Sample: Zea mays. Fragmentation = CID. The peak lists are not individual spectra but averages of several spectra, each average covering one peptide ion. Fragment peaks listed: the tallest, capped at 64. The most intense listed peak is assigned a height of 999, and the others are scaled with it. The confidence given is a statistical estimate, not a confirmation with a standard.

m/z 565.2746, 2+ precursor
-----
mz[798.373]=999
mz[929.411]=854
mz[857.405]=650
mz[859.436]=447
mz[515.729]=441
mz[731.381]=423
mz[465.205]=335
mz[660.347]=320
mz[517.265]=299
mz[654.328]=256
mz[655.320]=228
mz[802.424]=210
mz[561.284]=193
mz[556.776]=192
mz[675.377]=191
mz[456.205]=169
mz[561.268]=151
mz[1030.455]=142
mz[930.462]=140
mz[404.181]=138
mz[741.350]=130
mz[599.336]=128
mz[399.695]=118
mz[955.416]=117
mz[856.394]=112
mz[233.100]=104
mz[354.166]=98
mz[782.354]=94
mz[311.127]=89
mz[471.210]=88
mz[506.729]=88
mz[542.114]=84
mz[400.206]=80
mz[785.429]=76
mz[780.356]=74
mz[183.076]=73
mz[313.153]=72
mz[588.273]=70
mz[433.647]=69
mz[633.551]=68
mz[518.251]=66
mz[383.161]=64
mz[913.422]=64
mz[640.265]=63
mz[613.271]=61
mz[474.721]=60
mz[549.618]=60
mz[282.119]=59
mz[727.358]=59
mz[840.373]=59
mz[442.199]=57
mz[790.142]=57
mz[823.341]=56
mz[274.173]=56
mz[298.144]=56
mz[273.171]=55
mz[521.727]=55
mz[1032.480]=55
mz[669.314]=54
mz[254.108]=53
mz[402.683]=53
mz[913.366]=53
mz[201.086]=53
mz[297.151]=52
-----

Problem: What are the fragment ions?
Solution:
y3 +NDR: 404.181
y4 +L: 517.265
y5 +H: 654.328
y6 +S: 741.350
y7 +G: 798.373
y7++: 399.695
y8 +M: 929.411
y8++: 465.205
y9 +T: 1030.455
y9++: 515.729
b6: 613.271
b8 +LN: 840.373
b9 +D: 955.416
y7-H2O: 780.356
y8-H2O++: 456.205
y9-H2O++: 506.729
GSH internal: 282.119

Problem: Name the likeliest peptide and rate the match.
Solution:
1. VTMGSHLNDR	99%

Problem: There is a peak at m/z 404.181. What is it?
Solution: The ion y3 accounts for m/z 404.181: the last 3 residues (NDR), charge 1+.

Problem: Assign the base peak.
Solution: m/z 798.373: y7, the last 7 residues (GSHLNDR), charge 1+.